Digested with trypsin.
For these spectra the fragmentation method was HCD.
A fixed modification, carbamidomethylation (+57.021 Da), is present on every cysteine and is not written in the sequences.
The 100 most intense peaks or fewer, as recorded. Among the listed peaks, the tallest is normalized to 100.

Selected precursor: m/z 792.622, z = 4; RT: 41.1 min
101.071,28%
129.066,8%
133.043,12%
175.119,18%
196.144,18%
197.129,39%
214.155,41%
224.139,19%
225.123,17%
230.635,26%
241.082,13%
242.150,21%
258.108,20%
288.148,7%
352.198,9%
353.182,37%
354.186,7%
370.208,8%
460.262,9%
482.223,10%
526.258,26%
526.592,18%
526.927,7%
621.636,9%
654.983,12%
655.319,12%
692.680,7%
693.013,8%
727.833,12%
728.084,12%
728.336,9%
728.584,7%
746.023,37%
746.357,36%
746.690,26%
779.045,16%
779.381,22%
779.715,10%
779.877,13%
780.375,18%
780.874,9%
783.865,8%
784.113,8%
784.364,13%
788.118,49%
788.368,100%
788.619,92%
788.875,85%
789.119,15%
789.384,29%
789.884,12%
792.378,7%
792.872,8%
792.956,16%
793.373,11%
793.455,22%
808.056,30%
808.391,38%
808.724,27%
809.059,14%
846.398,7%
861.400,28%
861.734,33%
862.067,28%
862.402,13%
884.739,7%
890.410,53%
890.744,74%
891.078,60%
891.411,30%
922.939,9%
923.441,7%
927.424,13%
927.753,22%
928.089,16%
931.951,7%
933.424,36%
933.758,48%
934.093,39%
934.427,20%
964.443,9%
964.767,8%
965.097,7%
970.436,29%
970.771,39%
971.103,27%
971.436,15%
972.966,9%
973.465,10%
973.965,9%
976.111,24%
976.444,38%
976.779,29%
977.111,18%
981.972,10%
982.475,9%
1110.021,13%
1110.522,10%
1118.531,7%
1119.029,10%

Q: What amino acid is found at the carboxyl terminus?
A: R (arginine).

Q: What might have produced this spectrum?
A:
1. QLQESCSVCLTGLDGFRQQQQEDRER [99%]

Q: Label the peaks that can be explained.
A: a1 (101.071), Imm-C(cam) (133.043), y1 (175.119), a2 (214.155), b2-H2O (224.139), b2-NH3 (225.123), y3²⁺ (230.635), b2 (242.150), internal QE (258.108), y4²⁺ (288.148), b3-H2O (352.198), b3-NH3 (353.182), b3-NH3+i (354.186), b3 (370.208), y3 (460.262), b4-NH3 (482.223), y12³⁺ (526.258), y12³⁺+i (526.592), y12³⁺+2i (526.927), y16³⁺ (654.983), y16³⁺+i (655.319), y17³⁺ (692.680), y17³⁺+i (693.013), y18³⁺ (746.023), y18³⁺+i (746.357), y18³⁺+2i (746.690), y19³⁺ (779.045), y19³⁺+i (779.381), y19³⁺+2i (779.715), p-H2O⁴⁺ (788.118), p-NH3⁴⁺ (788.368), p-NH3⁴⁺+i (788.619), p-NH3⁴⁺+2i (788.875), p-NH3⁴⁺+3i (789.119), y20³⁺ (808.056), y20³⁺+i (808.391), y20³⁺+2i (808.724), y20³⁺+3i (809.059), y13²⁺ (846.398), y21³⁺ (861.400), y21³⁺+i (861.734), y21³⁺+2i (862.067), y21³⁺+3i (862.402), y22³⁺ (890.410), y22³⁺+i (890.744), y22³⁺+2i (891.078), y22³⁺+3i (891.411), y15-NH3²⁺ (922.939), y15-NH3²⁺+i (923.441), y23³⁺ (933.424), y23³⁺+i (933.758), y23³⁺+2i (934.093), y23³⁺+3i (934.427), y16-H2O²⁺ (972.966), y16-H2O²⁺+i (973.465), y16-H2O²⁺+2i (973.965), y24³⁺ (976.111), y24³⁺+i (976.444), y24³⁺+2i (976.779), y24³⁺+3i (977.111), y16²⁺ (981.972), y16²⁺+i (982.475), y18-NH3²⁺ (1110.021), y18-NH3²⁺+i (1110.522), y18²⁺ (1118.531), y18²⁺+i (1119.029)

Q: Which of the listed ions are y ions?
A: y1, y3, y4, y12, y13, y16, y17, y18, y19, y20, y21, y22, y23 and y24.